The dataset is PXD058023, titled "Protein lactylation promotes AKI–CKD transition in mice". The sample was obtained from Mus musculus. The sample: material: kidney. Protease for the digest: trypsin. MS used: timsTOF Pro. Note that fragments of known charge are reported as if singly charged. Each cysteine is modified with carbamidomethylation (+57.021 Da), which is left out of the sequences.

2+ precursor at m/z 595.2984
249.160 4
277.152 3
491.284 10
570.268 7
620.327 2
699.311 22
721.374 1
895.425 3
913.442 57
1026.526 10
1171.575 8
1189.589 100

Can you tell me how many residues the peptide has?
It contains 8 residues.

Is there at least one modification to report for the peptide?
Yes, it has hydroxyisobutyrylation on K3.

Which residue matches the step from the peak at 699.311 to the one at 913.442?
The gap amounts to 214.131; the matching residue is lysine (K) with hydroxyisobutyrylation at residue mass 214.132.

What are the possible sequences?
YIK[+86.0368]ETYMR (very likely)

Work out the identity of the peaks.
mz,ion
249.160,a2
277.152,b2
491.284,b3
570.268,y4
620.327,b4
699.311,y5
721.374,b5
895.425,y6-H2O
913.442,y6
1026.526,y7
1189.589,prec

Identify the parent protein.
Peroxisomal acyl-coenzyme A oxidase 1 (Acox1, Q9R0H0), residues 347 to 354; it is shared, with other genes numbering 2.